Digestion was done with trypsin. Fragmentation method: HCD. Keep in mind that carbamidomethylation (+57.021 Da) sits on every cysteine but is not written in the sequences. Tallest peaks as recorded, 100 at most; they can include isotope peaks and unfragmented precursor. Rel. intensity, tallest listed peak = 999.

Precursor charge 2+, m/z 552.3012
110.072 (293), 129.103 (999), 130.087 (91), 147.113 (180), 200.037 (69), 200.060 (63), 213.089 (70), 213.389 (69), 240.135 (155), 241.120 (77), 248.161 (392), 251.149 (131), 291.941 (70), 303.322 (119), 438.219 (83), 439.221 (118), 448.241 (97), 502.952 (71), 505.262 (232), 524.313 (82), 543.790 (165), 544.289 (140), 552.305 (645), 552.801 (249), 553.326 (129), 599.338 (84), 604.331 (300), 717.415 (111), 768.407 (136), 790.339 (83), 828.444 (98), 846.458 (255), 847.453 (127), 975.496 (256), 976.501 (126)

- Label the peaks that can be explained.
  147.113,y1 +K
248.161,y2 +T
448.241,y4 +AE
505.262,y5 +G
604.331,y6 +V
717.415,y7 +I
846.458,y8 +E
975.496,y9 +E
599.338,b5
129.103,y1-H2O
130.087,y1-NH3
828.444,y8-H2O
240.135,b2-H2O
241.120,b2-NH3
543.790,precursor-NH3^2
552.305,precursor^2
544.289,precursor-NH3^2 isotope
552.801,precursor^2 isotope
976.501,y9 isotope

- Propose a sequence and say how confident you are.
  KEEIVGAETK 0.99

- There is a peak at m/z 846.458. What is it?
  The ion at m/z 846.458 is y8, corresponding to the last 8 residues (EIVGAETK), charge 1+.

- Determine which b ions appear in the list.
  b5.